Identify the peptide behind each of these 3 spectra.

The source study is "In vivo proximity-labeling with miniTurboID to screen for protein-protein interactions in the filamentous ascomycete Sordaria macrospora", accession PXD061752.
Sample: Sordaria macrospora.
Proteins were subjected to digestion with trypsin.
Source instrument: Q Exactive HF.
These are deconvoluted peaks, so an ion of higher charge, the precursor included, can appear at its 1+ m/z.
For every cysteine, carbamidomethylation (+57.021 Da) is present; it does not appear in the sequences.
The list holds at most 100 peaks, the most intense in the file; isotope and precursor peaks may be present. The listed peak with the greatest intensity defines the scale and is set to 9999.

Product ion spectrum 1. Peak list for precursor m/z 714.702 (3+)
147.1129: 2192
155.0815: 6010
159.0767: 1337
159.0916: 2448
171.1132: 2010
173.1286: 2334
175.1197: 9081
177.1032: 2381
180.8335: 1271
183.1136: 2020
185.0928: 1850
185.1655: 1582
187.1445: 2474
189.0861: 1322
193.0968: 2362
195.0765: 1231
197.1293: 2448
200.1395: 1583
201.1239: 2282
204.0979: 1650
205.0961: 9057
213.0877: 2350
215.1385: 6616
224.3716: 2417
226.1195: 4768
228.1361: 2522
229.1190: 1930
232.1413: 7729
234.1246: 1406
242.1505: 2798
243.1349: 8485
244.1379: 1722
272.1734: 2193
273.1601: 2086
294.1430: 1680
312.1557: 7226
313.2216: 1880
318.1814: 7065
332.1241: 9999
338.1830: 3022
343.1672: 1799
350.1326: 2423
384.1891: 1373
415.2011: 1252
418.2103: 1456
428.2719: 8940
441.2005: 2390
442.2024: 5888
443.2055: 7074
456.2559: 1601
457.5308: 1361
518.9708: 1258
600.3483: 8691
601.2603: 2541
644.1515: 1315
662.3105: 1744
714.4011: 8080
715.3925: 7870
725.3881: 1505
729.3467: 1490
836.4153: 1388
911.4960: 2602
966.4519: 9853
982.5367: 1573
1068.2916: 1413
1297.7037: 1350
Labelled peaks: 175.1197 = y1+ | 272.1734 = y2+ | 428.2719 = y3+ | 911.4960 = y8+ | 456.2559 = y8++ | 1297.7037 = y12+ | 205.0961 = b2+ | 318.1814 = b3+ | 601.2603 = b6-NH3+ | 177.1032 = a2+ | 242.1505 = int(GLA)
Assignment: FGLANDQVSAIDSALPDRPR
Confidence in the match: fairly high
Alternatives: none
Explained intensity: 22%

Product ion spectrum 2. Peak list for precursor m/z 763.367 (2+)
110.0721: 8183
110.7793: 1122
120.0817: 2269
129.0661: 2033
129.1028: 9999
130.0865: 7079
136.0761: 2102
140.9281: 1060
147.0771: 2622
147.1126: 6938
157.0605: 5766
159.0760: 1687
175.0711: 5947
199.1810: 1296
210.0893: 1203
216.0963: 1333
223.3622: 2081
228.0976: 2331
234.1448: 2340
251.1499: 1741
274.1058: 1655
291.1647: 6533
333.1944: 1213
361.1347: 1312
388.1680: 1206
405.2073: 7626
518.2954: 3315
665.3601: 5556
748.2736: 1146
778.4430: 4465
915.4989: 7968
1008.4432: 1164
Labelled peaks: 147.1126 = y1+ | 234.1448 = y2+ | 291.1647 = y3+ | 405.2073 = y4+ | 518.2954 = y5+ | 665.3601 = y6+ | 778.4430 = y7+ | 915.4989 = y8+ | 175.0711 = b2+ | 361.1347 = b4+ | 1008.4432 = b9+ | 129.1028 = y1-H2O+ | 130.0865 = y1-NH3+ | 157.0605 = b2-H2O+ | 228.0976 = b3-H2O+ | 147.0771 = a2+ | 159.0760 = int(SA) | 251.1499 = int(HL) | 110.0721 = imm H | 120.0817 = imm F | 136.0761 = imm Y
Assignment: SSADSYHLFINGSK
Confidence in the match: high
Alternatives: none
Explained intensity: 86%

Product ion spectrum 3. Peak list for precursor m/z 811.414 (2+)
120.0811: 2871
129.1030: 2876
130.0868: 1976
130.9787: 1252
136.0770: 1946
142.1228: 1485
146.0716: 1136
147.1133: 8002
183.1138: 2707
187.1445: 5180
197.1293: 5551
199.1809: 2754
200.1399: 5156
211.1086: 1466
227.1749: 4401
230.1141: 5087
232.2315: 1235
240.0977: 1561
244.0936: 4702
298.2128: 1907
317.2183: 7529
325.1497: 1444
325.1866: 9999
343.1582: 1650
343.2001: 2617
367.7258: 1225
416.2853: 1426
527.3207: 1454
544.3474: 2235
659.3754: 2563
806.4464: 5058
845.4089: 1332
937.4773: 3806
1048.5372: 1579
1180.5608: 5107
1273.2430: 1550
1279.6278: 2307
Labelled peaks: 147.1133 = y1+ | 317.2183 = y3+ | 416.2853 = y4+ | 544.3474 = y5+ | 659.3754 = y6+ | 806.4464 = y7+ | 937.4773 = y8+ | 1180.5608 = y10+ | 1279.6278 = y11+ | 343.2001 = b3+ | 129.1030 = y1-H2O+ | 130.0868 = y1-NH3+ | 527.3207 = y5-NH3+ | 197.1293 = b2-H2O+ | 325.1866 = b3-H2O+ | 187.1445 = a2+ | 230.1141 = int(TQ) | 244.0936 = int(DQ) | 120.0811 = imm F
Assignment: ITQVDQMFDQVGIK
Confidence in the match: high
Alternatives: none
Explained intensity: 69%